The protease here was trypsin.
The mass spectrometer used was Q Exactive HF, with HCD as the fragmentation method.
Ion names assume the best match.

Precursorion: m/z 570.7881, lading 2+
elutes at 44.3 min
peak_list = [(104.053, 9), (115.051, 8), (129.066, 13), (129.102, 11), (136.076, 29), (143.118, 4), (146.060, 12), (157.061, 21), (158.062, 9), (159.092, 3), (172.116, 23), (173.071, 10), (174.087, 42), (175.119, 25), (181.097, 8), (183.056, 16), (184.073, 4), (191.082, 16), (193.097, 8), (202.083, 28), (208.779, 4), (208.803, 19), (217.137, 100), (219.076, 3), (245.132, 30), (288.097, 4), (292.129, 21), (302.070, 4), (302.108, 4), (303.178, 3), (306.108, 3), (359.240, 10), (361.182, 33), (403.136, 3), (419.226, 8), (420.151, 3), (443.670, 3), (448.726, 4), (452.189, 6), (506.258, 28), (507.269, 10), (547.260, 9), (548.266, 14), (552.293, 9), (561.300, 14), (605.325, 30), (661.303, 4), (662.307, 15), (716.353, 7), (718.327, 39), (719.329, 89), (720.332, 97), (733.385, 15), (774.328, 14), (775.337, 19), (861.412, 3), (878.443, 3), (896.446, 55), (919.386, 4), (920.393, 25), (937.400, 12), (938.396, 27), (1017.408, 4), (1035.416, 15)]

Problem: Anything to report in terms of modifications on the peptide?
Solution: Nope.

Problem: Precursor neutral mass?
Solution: The expression (m/z − 1.00728) × 2 evaluates to 1139.562 Da.

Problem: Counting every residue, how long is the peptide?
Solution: Length: 10 residues.

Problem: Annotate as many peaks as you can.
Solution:
419.23  y4
506.26  y5
605.33  y6
733.39  y7
896.45  y8
448.73  y8++
245.13  b2
129.10  y1-H2O
716.35  y7-NH3
878.44  y8-H2O
217.14  a2
104.05  imm(M)
136.08  imm(Y)

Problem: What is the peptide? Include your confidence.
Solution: MIYQVSGTNK - very strong

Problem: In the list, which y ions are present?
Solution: y4, y5, y6, y7 and y8.